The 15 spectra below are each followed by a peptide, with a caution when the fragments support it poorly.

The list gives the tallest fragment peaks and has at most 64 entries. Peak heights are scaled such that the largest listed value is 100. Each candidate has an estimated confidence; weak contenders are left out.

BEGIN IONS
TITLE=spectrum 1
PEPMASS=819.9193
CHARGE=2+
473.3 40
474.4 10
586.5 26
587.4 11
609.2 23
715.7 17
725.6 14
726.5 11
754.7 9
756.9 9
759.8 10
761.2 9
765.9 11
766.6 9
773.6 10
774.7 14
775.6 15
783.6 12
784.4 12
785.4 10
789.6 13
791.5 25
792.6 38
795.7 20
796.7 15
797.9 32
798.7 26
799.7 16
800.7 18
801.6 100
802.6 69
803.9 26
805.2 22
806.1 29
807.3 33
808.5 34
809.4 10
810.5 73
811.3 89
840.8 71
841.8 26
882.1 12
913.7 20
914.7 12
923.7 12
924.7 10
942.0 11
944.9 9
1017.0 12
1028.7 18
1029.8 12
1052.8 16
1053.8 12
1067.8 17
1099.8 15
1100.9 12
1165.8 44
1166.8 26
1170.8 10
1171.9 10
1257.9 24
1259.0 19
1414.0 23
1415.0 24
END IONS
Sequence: HSGVSAADVVEIPNSR at M+1
Confidence in the match: 0.99
Chemical formula: C68H112N22O25 | Calculated monoisotopic mass: 1636.8169 Da | Share of listed intensity explained: 32% | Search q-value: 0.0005 | Neutral mass: 1637.824 Da (M+1 peak)
Explained peaks: {"y4": 473.3, "y4 M+1": 474.4, "y5": 586.5, "y5 M+1": 587.4, "y6": 715.7, "b8": 725.6, "parent-H2O 2+": 810.5, "y8": 913.7, "y8 M+1": 914.7, "b10": 923.7, "y9": 1028.7, "y9 M+1": 1029.8, "y10": 1099.8, "y10 M+1": 1100.9, "b12": 1165.8, "b12 M+1": 1166.8, "y11": 1170.8, "y12": 1257.9, "y12 M+1": 1259.0, "y14": 1414.0, "y14 M+1": 1415.0}

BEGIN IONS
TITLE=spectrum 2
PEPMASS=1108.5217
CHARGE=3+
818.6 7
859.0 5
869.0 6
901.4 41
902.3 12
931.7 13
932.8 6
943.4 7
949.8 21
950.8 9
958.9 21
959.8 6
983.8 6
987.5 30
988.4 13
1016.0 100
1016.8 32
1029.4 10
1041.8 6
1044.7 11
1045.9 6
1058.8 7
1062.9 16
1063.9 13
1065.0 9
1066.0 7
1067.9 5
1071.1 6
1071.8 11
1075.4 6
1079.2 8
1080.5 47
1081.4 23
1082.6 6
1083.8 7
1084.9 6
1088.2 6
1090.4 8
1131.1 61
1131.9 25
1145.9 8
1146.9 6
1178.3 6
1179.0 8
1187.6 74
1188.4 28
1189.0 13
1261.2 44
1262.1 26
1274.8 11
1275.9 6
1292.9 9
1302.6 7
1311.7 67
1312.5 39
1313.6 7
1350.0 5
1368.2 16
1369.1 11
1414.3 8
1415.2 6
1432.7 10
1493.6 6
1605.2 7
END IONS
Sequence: ISEEEITFLTEGGDPYSDEAAQALM[Oxidation]HPN[Deamidated]LK at M+1
Confidence in the match: 0.35
Not ruled out: ISEEEITFLTEGGDPYSDEAAQ[Deamidated]ALM[Oxidation]HPNLK at M+1 (confidence 0.10)
Neutral mass: 3322.543 Da (M+1 peak)
Explained peaks (first sequence): {"y16 2+": 901.4, "y17 2+": 958.9, "y18 2+": 987.5, "y19 2+": 1016.0, "y20 2+": 1080.5, "y21 2+": 1131.1, "y22 2+": 1187.6, "y23 2+": 1261.2, "y24 2+": 1311.7, "y25 2+": 1368.2, "y26 2+": 1432.7, "y29 2+": 1605.2}

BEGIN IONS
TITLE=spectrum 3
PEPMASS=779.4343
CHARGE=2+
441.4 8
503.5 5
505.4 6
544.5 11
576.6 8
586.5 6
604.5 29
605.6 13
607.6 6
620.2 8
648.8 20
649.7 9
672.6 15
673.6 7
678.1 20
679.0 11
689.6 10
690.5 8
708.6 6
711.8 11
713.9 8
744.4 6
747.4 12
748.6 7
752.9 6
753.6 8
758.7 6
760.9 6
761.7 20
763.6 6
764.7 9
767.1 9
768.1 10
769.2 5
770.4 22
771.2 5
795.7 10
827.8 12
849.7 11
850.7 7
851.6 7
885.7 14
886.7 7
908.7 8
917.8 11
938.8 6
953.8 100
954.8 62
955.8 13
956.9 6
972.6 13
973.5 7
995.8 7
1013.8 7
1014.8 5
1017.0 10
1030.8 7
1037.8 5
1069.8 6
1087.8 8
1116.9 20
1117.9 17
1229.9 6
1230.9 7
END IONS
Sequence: EVVLYPALKPAEDL at M+1
Confidence in the match: 0.60
Neutral mass: 1556.854 Da (M+1 peak)
Explained peaks: {"b4": 441.4, "y5": 544.5, "a5": 576.6, "b5-H2O": 586.5, "b5": 604.5, "b5 M+1": 605.6, "y6": 672.6, "parent-H2O 2+": 770.4, "b8": 885.7, "b8 M+1": 886.7, "y9": 953.8, "y9 M+1": 954.8, "b9-H2O": 995.8, "b9": 1013.8, "b9 M+1": 1014.8, "y10": 1116.9, "y10 M+1": 1117.9, "y11": 1229.9}

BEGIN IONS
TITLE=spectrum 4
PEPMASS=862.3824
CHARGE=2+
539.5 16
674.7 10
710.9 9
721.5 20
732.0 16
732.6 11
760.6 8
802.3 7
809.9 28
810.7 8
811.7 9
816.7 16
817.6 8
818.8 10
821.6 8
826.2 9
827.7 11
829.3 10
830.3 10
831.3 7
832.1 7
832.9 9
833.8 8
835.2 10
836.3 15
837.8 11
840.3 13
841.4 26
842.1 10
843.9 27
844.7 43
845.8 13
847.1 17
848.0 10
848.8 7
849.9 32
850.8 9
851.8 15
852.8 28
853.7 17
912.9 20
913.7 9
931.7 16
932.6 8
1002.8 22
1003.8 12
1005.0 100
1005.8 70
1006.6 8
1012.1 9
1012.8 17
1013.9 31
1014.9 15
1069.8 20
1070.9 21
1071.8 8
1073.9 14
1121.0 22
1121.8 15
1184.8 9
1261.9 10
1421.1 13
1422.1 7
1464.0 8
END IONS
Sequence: FIDYDSNFSDDEKK at M+1
Confidence in the match: 0.35
Neutral mass: 1722.750 Da (M+1 peak)
Explained peaks: {"b4": 539.5, "y11 2+": 674.7, "y6": 721.5, "b8": 1002.8, "b8 M+1": 1003.8, "y9": 1069.8, "y10": 1184.8}

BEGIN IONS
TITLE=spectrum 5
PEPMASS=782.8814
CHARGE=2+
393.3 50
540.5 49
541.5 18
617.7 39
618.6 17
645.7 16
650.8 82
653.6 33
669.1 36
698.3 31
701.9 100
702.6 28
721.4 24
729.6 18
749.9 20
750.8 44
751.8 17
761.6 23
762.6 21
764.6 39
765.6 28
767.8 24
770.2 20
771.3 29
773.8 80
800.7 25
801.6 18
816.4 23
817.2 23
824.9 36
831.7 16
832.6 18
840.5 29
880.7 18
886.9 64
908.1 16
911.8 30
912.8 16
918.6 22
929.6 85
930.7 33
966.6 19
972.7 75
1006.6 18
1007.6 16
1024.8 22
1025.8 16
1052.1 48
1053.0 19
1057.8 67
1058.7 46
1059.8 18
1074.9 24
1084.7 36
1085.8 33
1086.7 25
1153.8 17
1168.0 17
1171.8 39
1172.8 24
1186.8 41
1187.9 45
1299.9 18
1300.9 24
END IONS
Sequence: YTLEQEM[Oxidation]LFFAR at M+1
Confidence in the match: 0.99
Chemical formula: C72H106N16O21S | Calculated monoisotopic mass: 1562.7439 Da | Share of listed intensity explained: 42% | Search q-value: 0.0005 | Neutral mass: 1563.748 Da (M+1 peak)
Explained peaks: {"y3": 393.3, "y4": 540.5, "y4 M+1": 541.5, "y10 2+": 650.8, "y5": 653.6, "b6": 764.6, "parent-H2O 2+": 773.8, "y6": 800.7, "b7 or y7-H2O": 911.8, "y7": 929.6, "y7 M+1": 930.7, "b8-H2O": 1006.6, "b8": 1024.8, "b8 M+1": 1025.8, "y8": 1057.8, "y8 M+1": 1058.7, "b9-H2O": 1153.8, "b9": 1171.8, "b9 M+1": 1172.8, "y9": 1186.8, "y10": 1299.9, "b10-H2O": 1300.9}

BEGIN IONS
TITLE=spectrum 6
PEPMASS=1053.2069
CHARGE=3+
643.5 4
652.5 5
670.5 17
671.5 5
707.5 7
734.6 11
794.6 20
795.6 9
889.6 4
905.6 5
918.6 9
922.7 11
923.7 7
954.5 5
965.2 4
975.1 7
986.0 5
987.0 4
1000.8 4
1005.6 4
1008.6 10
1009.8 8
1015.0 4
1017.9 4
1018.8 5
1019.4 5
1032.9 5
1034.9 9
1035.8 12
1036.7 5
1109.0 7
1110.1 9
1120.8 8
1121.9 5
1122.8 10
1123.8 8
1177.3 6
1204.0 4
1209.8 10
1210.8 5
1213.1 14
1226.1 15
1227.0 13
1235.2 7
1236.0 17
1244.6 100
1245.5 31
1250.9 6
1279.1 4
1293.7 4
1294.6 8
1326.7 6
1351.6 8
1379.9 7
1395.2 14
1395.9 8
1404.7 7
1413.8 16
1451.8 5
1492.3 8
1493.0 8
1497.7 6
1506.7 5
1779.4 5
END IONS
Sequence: GVVLSDVPQILEGLEEVGLSSLQ[Deamidated]SGM[Oxidation]DNVR
Confidence in the match: 0.40
Not ruled out: GVVLSDVPQ[Deamidated]ILEGLEEVGLSSLQSGM[Oxidation]DNVR (confidence 0.10)
Neutral mass: 3156.599 Da
Explained peaks (first sequence): {"b7-H2O": 652.5, "b7": 670.5, "b7 M+1": 671.5, "y6": 707.5, "y7": 794.6, "y7 M+1": 795.6, "b17 2+": 889.6, "b10": 1008.6, "b10 M+1": 1009.8, "y19 2+": 1019.4, "b24 2+": 1226.1, "y23-H2O 2+": 1236.0, "y23 2+": 1244.6, "b12": 1250.9, "y24 2+": 1294.6, "y26 2+": 1395.2, "y27 2+": 1451.8}

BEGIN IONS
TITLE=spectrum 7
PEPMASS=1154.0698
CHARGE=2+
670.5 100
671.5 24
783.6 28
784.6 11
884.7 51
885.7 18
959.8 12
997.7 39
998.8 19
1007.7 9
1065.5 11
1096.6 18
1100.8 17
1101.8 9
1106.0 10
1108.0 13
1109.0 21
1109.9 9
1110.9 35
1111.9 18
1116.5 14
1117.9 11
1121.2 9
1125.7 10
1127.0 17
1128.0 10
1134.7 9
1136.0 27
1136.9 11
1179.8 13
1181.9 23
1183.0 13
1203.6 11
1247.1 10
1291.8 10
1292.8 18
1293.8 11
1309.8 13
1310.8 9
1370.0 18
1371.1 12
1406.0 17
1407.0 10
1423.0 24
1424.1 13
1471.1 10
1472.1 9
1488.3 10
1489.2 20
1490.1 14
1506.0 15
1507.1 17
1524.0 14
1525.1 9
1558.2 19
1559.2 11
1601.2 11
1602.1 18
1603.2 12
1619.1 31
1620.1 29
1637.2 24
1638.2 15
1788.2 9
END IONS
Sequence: QGYGLTESTGMALLTLPGEDPR at M+1
Confidence in the match: 0.85
Chemical formula: C99H160N26O35S | Calculated monoisotopic mass: 2305.1260 Da | Share of listed intensity explained: 68% | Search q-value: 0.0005 | Neutral mass: 2306.125 Da (M+1 peak)
Explained peaks: {"y6": 670.5, "y6 M+1": 671.5, "y7": 783.6, "y7 M+1": 784.6, "y8": 884.7, "y8 M+1": 885.7, "y9": 997.7, "y9 M+1": 998.8, "y10": 1110.9, "y10 M+1": 1111.9, "b11": 1125.7, "b12-NH3": 1179.8, "y11": 1181.9, "y11 M+1": 1183.0, "b13-H2O": 1291.8, "b13-NH3": 1292.8, "b13-NH3 M+1": 1293.8, "b13": 1309.8, "b13 M+1": 1310.8, "y13": 1370.0, "y13 M+1": 1371.1, "b14-NH3": 1406.0, "b14-NH3 M+1": 1407.0, "b14": 1423.0, "b14 M+1": 1424.1, "y14": 1471.1, "y14 M+1": 1472.1, "b15-H2O": 1506.0, "b15": 1524.0, "b15 M+1": 1525.1, "y15": 1558.2, "y15 M+1": 1559.2, "b16-H2O": 1619.1, "b16-H2O M+1": 1620.1, "b16": 1637.2, "b16 M+1": 1638.2, "y17": 1788.2}

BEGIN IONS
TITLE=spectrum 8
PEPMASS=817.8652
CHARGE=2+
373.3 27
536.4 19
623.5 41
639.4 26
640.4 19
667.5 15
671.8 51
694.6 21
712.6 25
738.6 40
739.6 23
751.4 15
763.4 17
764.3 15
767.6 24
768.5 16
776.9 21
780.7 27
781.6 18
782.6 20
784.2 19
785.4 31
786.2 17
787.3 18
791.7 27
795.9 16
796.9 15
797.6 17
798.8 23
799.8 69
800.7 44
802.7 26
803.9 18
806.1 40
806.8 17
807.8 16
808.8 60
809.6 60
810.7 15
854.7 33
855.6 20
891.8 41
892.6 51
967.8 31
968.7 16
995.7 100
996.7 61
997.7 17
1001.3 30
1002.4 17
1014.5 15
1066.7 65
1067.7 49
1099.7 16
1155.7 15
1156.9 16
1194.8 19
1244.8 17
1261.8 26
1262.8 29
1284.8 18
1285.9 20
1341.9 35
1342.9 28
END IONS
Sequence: YEFQAWADSYPEK at M+1
Confidence in the match: 0.99
Chemical formula: C77H100N16O24 | Calculated monoisotopic mass: 1632.7096 Da | Share of listed intensity explained: 41% | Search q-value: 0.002 | Neutral mass: 1633.716 Da (M+1 peak)
Explained peaks: {"y4": 536.4, "y5": 623.5, "b5": 639.4, "y11 2+": 671.8, "y6": 738.6, "y6 M+1": 739.6, "parent-H2O 2+": 808.8, "y7": 809.6, "y7 M+1": 810.7, "y8": 995.7, "y8 M+1": 996.7, "y9": 1066.7, "y9 M+1": 1067.7, "y10": 1194.8, "b10-NH3": 1244.8, "b10": 1261.8, "y11": 1341.9, "y11 M+1": 1342.9}

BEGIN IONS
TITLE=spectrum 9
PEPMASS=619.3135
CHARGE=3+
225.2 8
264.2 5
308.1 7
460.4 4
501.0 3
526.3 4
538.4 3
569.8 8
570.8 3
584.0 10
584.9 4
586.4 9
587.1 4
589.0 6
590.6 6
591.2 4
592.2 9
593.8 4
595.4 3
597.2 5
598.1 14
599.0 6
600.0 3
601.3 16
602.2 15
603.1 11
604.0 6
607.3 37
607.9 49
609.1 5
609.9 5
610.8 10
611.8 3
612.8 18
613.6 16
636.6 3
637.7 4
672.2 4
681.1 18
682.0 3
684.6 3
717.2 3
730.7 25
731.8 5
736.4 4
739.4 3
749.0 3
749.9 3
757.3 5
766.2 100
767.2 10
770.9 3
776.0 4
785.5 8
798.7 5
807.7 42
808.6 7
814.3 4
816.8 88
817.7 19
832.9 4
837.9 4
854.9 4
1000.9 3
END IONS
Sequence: SHTAVSTTASQTSHTAIR
Confidence in the match: 0.99
Chemical formula: C75H126N26O29 | Calculated monoisotopic mass: 1854.9184 Da | Share of listed intensity explained: 40% | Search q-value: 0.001 | Neutral mass: 1854.919 Da | Cleavage: one end was not made by the enzyme
Explained peaks: {"b2": 225.2, "y4": 460.4, "y9 2+": 501.0, "y13 2+": 681.1, "y14 2+": 730.7, "y15 2+": 766.2, "y16-H2O 2+": 807.7, "y16 2+": 816.8}

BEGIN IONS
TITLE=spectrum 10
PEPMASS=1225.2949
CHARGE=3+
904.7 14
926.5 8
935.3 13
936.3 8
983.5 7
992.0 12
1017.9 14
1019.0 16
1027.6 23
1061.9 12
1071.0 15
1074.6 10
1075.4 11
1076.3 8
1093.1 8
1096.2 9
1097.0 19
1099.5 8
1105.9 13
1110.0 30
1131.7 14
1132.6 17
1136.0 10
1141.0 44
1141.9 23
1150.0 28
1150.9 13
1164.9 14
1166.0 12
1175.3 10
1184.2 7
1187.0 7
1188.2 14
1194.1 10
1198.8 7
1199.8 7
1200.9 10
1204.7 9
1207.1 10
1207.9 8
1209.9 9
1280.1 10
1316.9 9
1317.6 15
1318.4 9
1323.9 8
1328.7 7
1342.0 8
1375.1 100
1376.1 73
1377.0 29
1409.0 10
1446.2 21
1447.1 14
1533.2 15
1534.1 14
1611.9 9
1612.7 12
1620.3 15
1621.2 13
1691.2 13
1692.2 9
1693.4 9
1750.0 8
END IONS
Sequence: N[Deamidated]SGLQAQGFSSAHAAIEQAIASSAPLFLDSSLDVIR at M+1
Confidence in the match: 0.25
Not ruled out: NSGLQAQGFSSAHAAIEQ[Deamidated]AIASSAPLFLDSSLDVIR at M+1 (confidence 0.20); NSGLQAQ[Deamidated]GFSSAHAAIEQAIASSAPLFLDSSLDVIR at M+1 (confidence 0.10); NSGLQ[Deamidated]AQGFSSAHAAIEQAIASSAPLFLDSSLDVIR at M+1 (confidence 0.10)
Neutral mass: 3672.863 Da (M+1 peak)
Explained peaks (first sequence): {"b9 or y8": 904.7, "y9": 1017.9, "b23-H2O 2+": 1105.9, "y10": 1164.9, "y10 M+1": 1166.0, "y35 3+": 1187.0, "b25 2+": 1198.8, "y26 2+": 1342.0, "y12": 1375.1, "y12 M+1": 1376.1, "y13": 1446.2, "y13 M+1": 1447.1, "y14": 1533.2, "y14 M+1": 1534.1, "y15": 1620.3, "y15 M+1": 1621.2, "y16": 1691.2, "y16 M+1": 1692.2}

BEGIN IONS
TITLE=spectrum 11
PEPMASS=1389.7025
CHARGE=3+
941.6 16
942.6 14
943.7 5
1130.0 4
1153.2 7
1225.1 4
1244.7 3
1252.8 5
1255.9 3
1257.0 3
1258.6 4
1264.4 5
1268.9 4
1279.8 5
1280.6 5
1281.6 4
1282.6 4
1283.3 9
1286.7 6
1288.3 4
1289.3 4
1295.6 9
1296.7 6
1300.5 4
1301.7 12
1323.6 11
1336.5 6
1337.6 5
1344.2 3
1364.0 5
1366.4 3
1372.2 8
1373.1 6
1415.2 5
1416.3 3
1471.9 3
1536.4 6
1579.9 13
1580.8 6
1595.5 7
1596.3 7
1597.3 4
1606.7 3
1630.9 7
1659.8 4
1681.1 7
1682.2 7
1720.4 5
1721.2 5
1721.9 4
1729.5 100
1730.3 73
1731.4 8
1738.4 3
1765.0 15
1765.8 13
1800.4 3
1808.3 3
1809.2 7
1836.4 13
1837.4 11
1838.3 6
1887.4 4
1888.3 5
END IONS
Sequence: TYQTGSAPTTSEAQ[Deamidated]AIADELFALFVSEEVDKVELLYTK at M+1
Confidence in the match: 0.80
Not ruled out: TYQTGSAPTTSEAQAIADELFALFVSEEVDKVELLYTK at M+2 (confidence 0.05)
Neutral mass: 4166.086 Da (M+1 peak)
Explained peaks (first sequence): {"y22 2+": 1279.8, "b13": 1295.6, "b13 M+1": 1296.7, "y36 3+": 1301.7, "y27 2+": 1536.4, "y28 2+": 1579.9, "y30 2+": 1681.1, "y31 2+": 1729.5, "y32 2+": 1765.0, "y35 2+": 1887.4}

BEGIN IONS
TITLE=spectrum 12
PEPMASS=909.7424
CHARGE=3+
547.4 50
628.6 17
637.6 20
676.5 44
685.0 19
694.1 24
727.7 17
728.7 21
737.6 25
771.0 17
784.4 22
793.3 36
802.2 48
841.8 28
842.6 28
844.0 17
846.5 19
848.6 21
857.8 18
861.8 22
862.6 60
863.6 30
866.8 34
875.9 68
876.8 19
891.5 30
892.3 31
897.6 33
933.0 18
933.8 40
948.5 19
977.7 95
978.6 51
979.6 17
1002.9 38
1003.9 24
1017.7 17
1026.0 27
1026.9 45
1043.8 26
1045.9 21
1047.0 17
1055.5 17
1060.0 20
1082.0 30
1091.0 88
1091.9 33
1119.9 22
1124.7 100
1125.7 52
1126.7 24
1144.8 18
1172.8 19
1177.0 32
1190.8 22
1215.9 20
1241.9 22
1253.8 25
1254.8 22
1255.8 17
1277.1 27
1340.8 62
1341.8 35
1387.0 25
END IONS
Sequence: LAPHWGTFDFTLSEFDWEGDEAR at M+1
Confidence in the match: 0.99
Chemical formula: C126H168N30O39 | Calculated monoisotopic mass: 2725.2085 Da | Share of listed intensity explained: 49% | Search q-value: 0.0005 | Neutral mass: 2726.205 Da (M+1 peak)
Explained peaks: {"y5": 547.4, "b11-H2O 2+": 628.6, "b11 2+": 637.6, "y6": 676.5, "b12 2+": 694.1, "y12 2+": 727.7, "b13-H2O 2+": 728.7, "b13 2+": 737.6, "b14 2+": 802.2, "y7": 862.6, "y7 M+1": 863.6, "b15 2+": 875.9, "b16 2+": 933.0, "y8": 977.7, "y8 M+1": 978.6, "y9": 1124.7, "y9 M+1": 1125.7, "a10": 1144.8, "b10": 1172.8, "b20 2+": 1177.0, "y10": 1253.8, "y10 M+1": 1254.8, "y11": 1340.8, "y11 M+1": 1341.8, "b12": 1387.0}

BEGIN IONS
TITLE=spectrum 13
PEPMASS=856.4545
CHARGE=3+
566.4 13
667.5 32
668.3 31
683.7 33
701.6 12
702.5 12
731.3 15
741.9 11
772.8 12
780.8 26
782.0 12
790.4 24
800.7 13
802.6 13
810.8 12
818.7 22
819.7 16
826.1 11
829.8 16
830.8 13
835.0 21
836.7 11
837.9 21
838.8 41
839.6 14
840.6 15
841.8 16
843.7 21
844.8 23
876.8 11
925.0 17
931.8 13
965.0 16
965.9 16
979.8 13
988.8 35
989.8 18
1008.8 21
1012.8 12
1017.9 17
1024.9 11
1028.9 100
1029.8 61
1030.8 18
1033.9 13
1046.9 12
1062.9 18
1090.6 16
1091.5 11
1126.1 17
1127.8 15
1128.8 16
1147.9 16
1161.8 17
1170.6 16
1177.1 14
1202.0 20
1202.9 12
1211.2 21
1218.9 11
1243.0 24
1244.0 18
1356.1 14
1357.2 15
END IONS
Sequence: SYGVNVVVGIN[Deamidated]VFATDTEAELAAVK
Confidence in the match: 0.45
Not ruled out: SYGVN[Deamidated]VVVGINVFATDTEAELAAVK (confidence 0.10)
Neutral mass: 2566.342 Da
Explained peaks (first sequence): {"y13 2+": 683.7, "y15 2+ or a8": 790.4, "y18 2+ or b18-H2O 2+": 925.0, "b10": 988.8, "b10 M+1": 989.8, "b20 2+": 1033.9, "b21 2+": 1090.6, "b22 2+": 1126.1, "b23 2+": 1161.8, "b24 2+": 1211.2}

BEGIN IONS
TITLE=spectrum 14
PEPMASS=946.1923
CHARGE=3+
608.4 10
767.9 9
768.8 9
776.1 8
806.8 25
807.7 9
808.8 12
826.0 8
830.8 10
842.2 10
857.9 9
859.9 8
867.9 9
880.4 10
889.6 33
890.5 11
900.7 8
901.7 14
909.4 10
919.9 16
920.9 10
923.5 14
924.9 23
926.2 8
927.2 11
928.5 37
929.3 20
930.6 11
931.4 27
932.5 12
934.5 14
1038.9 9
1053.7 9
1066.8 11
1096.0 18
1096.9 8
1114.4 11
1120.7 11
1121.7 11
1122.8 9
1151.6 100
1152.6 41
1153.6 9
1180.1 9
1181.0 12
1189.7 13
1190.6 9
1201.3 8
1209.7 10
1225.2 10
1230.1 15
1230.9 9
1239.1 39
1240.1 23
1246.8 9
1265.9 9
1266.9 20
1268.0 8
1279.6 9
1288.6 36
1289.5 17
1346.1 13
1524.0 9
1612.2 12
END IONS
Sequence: VTHLGTPLLVIAEDVTGEALSM[Oxidation]LVVNK at M+1
Confidence in the match: 0.60
Neutral mass: 2835.555 Da (M+1 peak)
Explained peaks: {"y7": 806.8, "y7 M+1": 807.7, "b16 2+": 830.8, "y8": 919.9, "y8 M+1": 920.9, "y21 2+": 1114.4, "b24-H2O 2+": 1230.1, "b24 2+": 1239.1, "b25-H2O 2+": 1279.6, "b25 2+": 1288.6}

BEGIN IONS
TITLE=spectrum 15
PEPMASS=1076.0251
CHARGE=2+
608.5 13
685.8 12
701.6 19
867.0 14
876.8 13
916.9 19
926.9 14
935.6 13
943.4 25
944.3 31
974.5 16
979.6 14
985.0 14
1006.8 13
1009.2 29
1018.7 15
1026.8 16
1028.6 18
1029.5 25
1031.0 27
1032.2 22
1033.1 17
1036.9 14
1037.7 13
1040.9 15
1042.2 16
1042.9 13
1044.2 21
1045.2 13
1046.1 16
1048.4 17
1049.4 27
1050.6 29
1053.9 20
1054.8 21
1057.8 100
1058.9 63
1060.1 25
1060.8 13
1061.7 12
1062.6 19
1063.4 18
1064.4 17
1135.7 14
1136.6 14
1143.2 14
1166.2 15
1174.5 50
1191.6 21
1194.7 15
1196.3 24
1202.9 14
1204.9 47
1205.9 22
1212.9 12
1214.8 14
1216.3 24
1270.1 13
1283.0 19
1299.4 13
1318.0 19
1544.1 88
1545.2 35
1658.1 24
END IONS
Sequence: TYTQNPELFNELANGQSPK
Confidence in the match: 0.40
Neutral mass: 2150.036 Da
Explained peaks: {"b5": 608.5, "y7": 701.6, "y17 2+": 944.3, "y10": 1057.8, "y10 M+1": 1058.9, "y11": 1204.9, "y11 M+1": 1205.9, "y12": 1318.0, "y14": 1544.1, "y14 M+1": 1545.2, "y15": 1658.1}

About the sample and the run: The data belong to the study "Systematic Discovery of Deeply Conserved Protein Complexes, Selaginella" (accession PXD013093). Sample: Selaginella moellendorffii. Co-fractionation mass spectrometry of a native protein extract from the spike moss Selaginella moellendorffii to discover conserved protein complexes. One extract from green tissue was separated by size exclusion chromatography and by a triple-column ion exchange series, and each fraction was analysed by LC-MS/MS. Proteins were proteolysed with trypsin. Measured on Orbitrap Fusion Lumos. Fragment tolerance: 0.5 m/z.